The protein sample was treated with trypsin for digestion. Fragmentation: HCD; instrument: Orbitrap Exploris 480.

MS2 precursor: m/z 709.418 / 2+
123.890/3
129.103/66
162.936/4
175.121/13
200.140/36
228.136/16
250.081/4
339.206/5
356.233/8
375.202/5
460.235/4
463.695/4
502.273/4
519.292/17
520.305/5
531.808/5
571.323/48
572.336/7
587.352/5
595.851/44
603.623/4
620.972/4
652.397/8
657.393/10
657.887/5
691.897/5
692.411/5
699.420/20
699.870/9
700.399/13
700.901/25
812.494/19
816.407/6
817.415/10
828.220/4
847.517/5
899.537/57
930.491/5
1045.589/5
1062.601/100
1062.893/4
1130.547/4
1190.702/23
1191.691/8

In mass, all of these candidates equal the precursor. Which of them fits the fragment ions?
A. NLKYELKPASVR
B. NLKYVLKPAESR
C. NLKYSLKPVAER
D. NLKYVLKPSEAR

C
The counts of b and y ions that match are 11 for A, 10 for B, 15 for C and 11 for D.

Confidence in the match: confident, 99%
Identified fragments:
175.121,y1
375.202,y3
571.323,y5
699.420,y6
812.494,y7
899.537,y8
1062.601,y9
531.808,y9^2
1190.702,y10
595.851,y10^2
652.397,y11^2
228.136,b2
356.233,b3
519.292,b4
847.517,b7
1045.589,y9-NH3
339.206,b3-NH3
502.273,b4-NH3
200.140,a2
700.399,parent-H2O^2
700.901,parent-NH3^2